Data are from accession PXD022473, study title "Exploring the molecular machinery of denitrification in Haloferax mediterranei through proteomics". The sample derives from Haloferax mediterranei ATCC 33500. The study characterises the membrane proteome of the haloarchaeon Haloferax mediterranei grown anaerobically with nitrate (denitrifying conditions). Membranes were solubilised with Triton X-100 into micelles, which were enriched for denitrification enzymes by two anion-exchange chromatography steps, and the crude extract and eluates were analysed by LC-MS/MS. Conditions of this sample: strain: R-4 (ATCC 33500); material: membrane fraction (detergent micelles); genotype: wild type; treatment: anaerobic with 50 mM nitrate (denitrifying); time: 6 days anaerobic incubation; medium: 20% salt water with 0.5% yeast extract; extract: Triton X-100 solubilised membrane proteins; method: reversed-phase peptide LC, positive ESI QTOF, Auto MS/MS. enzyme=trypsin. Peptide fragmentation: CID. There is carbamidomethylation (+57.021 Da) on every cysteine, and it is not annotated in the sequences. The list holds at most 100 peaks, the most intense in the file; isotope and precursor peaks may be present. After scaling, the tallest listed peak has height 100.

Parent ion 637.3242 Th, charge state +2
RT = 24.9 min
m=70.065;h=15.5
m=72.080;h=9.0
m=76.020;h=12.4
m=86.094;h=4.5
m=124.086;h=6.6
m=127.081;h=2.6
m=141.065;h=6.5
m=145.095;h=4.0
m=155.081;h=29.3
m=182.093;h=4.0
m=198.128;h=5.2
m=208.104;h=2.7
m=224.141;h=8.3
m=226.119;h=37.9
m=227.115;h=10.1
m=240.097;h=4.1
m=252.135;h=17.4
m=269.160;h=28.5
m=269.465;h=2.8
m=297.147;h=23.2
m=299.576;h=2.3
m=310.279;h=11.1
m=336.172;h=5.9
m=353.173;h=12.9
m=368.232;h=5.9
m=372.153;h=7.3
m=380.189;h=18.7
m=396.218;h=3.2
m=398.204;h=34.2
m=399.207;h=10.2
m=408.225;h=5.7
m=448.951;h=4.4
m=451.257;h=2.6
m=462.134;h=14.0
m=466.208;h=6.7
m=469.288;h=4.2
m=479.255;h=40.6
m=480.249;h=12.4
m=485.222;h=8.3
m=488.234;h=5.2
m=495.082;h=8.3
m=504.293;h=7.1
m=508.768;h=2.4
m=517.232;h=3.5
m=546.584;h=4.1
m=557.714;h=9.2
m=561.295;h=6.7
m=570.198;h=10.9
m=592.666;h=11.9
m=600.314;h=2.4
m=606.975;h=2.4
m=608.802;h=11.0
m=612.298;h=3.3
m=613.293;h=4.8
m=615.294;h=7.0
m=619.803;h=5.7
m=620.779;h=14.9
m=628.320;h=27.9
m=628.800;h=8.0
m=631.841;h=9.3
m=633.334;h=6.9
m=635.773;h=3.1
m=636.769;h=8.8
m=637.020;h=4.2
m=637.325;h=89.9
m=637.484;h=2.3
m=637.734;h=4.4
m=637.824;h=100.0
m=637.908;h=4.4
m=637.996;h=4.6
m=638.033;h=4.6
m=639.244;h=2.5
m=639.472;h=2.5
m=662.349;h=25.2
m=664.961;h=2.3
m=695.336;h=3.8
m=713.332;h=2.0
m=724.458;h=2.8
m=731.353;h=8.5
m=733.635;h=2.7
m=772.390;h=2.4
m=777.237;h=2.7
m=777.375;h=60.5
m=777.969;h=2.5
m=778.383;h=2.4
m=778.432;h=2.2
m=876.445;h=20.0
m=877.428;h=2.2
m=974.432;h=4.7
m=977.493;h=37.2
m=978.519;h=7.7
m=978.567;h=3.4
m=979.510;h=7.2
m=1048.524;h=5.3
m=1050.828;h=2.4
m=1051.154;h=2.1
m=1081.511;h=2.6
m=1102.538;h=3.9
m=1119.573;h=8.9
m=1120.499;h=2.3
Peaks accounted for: y5 at 561.30, y6 +T at 662.35, y7 +N(deam) at 777.38, y8 +V at 876.45, y9 +T at 977.49, y10 +A at 1048.52, y11 +A at 1119.57, y12^2 +P at 608.80, b2 +GP at 155.08, b3 +A at 226.12, b5 +AT at 398.20, b7 +VN(deam) at 612.30, y9-H2O^2 at 480.25, y11-NH3 at 1102.54, b5-H2O at 380.19, b6-H2O at 479.26, b8-H2O at 695.34, b12-H2O at 1081.51, a3 at 198.13, p-H2O^2 at 628.32, p-NH3^2 at 628.80, p^2 at 637.33, imm(P) at 70.07, imm(V) at 72.08, b5 M+1 at 399.21, p^2 M+1 at 637.82, y7 M+1 at 778.38
Peptide call: GPAATVN(deam)TGETVR
Conf.: 99%
Precursor mass error: +2.2 ppm; Share of listed intensity explained: 58%; From protein: Copper-containing nitrite reductase (aniA, I3R6L2); Location: 251-263; Measured neutral mass: 1272.634 Da